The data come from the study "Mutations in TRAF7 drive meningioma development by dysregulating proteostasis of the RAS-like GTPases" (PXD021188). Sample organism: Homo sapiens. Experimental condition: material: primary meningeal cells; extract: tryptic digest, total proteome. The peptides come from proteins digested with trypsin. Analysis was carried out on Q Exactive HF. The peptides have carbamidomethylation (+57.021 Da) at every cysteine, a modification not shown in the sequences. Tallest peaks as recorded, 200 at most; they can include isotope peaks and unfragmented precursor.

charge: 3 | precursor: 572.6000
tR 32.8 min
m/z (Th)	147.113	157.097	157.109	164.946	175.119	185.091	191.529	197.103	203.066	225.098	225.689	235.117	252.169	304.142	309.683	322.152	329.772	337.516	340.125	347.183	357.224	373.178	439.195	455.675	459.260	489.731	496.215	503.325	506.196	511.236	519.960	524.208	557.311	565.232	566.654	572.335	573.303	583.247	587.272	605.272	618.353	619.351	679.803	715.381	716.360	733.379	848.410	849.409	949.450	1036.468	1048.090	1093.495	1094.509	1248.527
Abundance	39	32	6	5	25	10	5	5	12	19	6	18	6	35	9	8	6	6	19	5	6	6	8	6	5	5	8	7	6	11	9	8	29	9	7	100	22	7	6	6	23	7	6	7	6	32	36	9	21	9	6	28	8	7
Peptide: SPHSDVGSTDDDRTVK
Reliability: 99%
Next best: none
Formula: C68H110N22O30
Precursor error: +1.4 ppm
Bond coverage: 11 of 15
Protein: Tyrosine-protein kinase transmembrane receptor ROR2 (ROR2, Q01974)
Residues: 569-584
Organism: Homo sapiens
Observed mass: 1714.778 Da
Matched peaks: 147.11 y_1 | 157.10 a_2 | 185.09 b_2 | 197.10 int(HS-CO) | 203.07 int(SD) | 225.10 int(HS) | 235.12 int(PH) | 252.17 y_4++ | 304.14 b_3-H2O | 309.68 y_5++ | 322.15 b_3 | 340.13 int(HSD) | 357.22 int(RTV) | 439.20 int(HSDV) | 496.22 a_5 | 503.33 y_4 | 506.20 b_5-H2O | 511.24 y_14+++ | 524.21 b_5 | 605.27 b_6-H2O | 618.35 y_5 | 715.38 y_6-H2O | 716.36 y_6-NH3 | 733.38 y_6 | 848.41 y_7 | 849.41 y_7 13C | 949.45 y_8 | 1036.47 y_9 | 1093.50 y_10